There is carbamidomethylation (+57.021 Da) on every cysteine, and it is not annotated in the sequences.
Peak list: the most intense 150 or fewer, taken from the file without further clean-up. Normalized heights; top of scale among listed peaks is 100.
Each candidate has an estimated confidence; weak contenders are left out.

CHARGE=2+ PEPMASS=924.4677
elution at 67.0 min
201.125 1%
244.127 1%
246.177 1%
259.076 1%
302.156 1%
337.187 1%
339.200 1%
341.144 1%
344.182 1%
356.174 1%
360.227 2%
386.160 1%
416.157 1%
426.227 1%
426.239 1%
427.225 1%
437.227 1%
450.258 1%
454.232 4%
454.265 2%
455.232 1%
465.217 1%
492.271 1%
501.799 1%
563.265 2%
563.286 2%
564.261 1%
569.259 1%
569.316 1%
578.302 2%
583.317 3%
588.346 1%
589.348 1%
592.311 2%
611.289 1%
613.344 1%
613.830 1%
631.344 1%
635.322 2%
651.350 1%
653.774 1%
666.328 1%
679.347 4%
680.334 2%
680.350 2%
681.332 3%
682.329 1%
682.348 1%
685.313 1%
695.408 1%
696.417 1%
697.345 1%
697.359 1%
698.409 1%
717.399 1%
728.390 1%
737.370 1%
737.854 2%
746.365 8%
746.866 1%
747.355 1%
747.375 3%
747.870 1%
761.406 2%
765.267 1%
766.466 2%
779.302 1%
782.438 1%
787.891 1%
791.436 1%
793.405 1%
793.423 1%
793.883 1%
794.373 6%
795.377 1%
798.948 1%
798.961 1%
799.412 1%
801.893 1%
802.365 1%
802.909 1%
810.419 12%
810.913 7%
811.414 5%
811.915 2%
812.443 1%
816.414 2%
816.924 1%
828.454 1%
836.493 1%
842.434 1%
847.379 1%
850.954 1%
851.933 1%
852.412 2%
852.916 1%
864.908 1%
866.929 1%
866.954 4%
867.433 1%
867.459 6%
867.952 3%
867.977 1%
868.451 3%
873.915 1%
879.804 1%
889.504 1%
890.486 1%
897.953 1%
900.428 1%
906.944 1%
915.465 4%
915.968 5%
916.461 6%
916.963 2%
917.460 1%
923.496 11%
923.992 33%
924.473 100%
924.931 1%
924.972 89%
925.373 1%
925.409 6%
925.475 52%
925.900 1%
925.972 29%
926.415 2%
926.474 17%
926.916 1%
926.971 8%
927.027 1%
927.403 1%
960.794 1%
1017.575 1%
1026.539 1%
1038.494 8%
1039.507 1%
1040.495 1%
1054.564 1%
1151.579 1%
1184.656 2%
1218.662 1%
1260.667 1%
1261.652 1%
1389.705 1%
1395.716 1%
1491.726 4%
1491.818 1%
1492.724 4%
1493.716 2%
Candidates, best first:
  DLKPENILMDSTMNVK	35%
  DIKPENILMDSTMNVK	35%
  DLKPENILMDATM[Oxidation]NVK	30%
Neutral mass: 1846.921 Da
Fragment annotation (top candidate):
| m/z | ion |
|---|---|
| 924.473 | p(2+) |
| 924.972 | p(2+) 13C |
| 925.475 | p(2+) 13C2 |
| 925.972 | p(2+) 13C3 |
| 810.419 | y14(2+) |
| 1038.494 | y9 |
| 746.365 | y13(2+) |
| 794.373 | y7 |
| 867.459 | y15(2+) 13C |
| 915.968 | p-18(2+) 13C |
| 866.954 | y15(2+) |
| 1491.726 | y13 |
| 915.465 | p-18(2+) |
| 1492.724 | y13 13C |
| 679.347 | y6 |
| 454.232 | internal PENI |
| 583.317 | b5 |
| 454.265 | b4 |
| 680.350 | y6 13C |
| 360.227 | y3 |
| 592.311 | y5 |
| 680.334 | b6-17 |
| 737.854 | y13-17(2+) |
| 1493.716 | y13 13C2 |
| 746.866 | y13(2+) 13C |
| 1151.579 | y10 |
| 455.232 | internal PENI 13C |
| 1054.564 | b9 |
| 697.359 | b6 |
| 795.377 | y7 13C |
| 246.177 | y2 |
| 339.200 | b3-18 |
| 793.405 | b7-17 |
| 201.125 | a2 |
| 737.370 | y13-18(2+) |
| 341.144 | internal PEN |
| 801.893 | b14(2+) |

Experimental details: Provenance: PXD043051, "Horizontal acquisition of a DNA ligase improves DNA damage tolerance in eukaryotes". Material from Adineta vaga was analysed. The sample: material: whole animal soluble protein extract. Digestion: trypsin. Spectra were acquired on timsTOF Pro.